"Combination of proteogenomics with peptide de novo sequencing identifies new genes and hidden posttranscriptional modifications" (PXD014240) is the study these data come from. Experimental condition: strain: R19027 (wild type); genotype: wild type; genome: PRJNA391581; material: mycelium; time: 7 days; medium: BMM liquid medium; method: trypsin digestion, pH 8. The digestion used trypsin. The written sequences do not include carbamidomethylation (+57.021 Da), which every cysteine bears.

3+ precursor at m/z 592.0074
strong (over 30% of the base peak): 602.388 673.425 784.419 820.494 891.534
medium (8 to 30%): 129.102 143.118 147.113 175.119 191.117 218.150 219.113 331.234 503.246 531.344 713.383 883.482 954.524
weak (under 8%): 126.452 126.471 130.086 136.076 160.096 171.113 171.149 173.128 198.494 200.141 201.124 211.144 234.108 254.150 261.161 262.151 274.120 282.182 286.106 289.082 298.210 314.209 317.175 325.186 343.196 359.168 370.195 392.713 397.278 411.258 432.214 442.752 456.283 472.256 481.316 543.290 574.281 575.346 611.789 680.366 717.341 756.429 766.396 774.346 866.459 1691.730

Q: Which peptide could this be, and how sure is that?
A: SSEKAPLAVAFAASLIAK
Confidence: very strong, 99%
Other contenders: none

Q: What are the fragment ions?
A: y1-18 (129.102), y1-17 (130.086), internal AV-28 (143.118), y1 (147.113), internal AV (171.113), internal AF-28 (191.117), y2-18 (200.141), y2-17 (201.124), internal PL (211.144), y2 (218.150), internal AF (219.113), internal APL (282.182), b3-18 (286.106), internal LIA (298.210), y3-17 (314.209), y3 (331.234), internal AASL (343.196), b8(2+) (392.713), b4 (432.214), b5 (503.246), y5 (531.344), y6 (602.388), y7 (673.425), b7 (713.383), a8 (756.429), b8 (784.419), y8 (820.494), b9-17 (866.459), b9 (883.482), y9 (891.534), b10 (954.524)

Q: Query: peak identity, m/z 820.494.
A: The m/z 820.494 peak is y8, meaning the last 8 residues (FAASLIAK), charge 1+.

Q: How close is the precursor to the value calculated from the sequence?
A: Computed m/z 592.0085, giving -1.8 ppm error.

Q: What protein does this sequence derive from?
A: aldehyde dehydrogenase (NAD(+)) (SMACR_03900, A0A8S8ZNS5), residues 182 to 199.

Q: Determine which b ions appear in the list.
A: b4, b5, b7, b8, b9 and b10.